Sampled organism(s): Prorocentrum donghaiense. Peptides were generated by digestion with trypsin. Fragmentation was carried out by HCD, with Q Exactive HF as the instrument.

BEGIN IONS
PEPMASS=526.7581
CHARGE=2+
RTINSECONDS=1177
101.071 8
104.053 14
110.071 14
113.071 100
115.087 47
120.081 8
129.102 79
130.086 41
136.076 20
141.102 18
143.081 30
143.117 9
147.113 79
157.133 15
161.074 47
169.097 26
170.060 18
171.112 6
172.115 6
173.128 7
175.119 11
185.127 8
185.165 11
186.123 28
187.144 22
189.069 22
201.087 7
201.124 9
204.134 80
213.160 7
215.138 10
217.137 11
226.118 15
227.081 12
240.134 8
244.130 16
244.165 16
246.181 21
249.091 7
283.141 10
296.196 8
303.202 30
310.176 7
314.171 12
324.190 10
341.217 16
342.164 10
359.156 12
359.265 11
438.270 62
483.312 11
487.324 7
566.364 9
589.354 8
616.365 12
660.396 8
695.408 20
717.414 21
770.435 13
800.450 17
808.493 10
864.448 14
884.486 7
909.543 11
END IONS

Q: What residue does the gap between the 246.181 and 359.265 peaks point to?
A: The spacing of 113.084 matches leucine or isoleucine (L/I), whose residue mass is 113.084.

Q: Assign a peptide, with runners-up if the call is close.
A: GMM[Oxidation]TEQIVK
Confidence: very strong, 99%
Next best: -

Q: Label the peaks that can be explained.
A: 147.113 y1 +K; 246.181 y2 +V; 359.265 y3 +I; 487.324 y4 +Q; 244.165 y4²⁺; 616.365 y5 +E; 717.414 y6 +T; 864.448 y7 +M[Oxidation]; 189.069 b2 +GM; 129.102 y1-H2O; 130.086 y1-NH3; 800.450 y7-CH4SO; 161.074 a2; 341.217 internal QIV; 359.156 internal TEQ; 101.071 imm. Q; 104.053 imm. M